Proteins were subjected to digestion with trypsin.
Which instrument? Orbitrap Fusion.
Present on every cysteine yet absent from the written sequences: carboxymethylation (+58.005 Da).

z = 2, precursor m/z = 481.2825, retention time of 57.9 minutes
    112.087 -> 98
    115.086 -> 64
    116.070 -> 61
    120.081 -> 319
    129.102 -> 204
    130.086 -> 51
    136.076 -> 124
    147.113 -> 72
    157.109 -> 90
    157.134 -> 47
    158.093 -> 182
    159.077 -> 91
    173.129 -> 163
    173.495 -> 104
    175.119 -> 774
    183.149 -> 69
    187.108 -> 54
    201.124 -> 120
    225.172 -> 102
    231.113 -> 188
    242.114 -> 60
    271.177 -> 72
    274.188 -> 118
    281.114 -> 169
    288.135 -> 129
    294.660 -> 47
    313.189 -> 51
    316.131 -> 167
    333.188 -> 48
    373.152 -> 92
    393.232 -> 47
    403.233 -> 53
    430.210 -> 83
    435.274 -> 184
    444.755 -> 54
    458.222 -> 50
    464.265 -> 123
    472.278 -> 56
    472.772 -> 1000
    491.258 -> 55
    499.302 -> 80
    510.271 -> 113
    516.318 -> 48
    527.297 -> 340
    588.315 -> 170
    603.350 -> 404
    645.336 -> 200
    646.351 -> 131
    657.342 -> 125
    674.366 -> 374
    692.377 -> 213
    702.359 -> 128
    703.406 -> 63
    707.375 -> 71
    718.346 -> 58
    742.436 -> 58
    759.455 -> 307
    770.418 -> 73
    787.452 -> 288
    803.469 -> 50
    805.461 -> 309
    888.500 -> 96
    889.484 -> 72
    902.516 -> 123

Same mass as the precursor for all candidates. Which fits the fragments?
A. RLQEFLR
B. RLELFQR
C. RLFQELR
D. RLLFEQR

Option A. Ion types: b and y; matched: 8 for A, 5 for B, 6 for C and 5 for D.

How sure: very high, 99%
Fragment matches: 112.087: immonium R-NH3, 120.081: immonium F, 157.109: y1-H2O, 158.093: y1-NH3, 175.119: y1, 271.177: y2-NH3, 403.233: y6 2+, 435.274: y3, 472.278: parent-H2O 2+, 472.772: parent-NH3 2+, 499.302: a4, 510.271: b4-NH3, 527.297: b4, 657.342: b5-NH3, 674.366: b5, 692.377: y5, 759.455: a6, 770.418: b6-NH3, 787.452: b6, 805.461: y6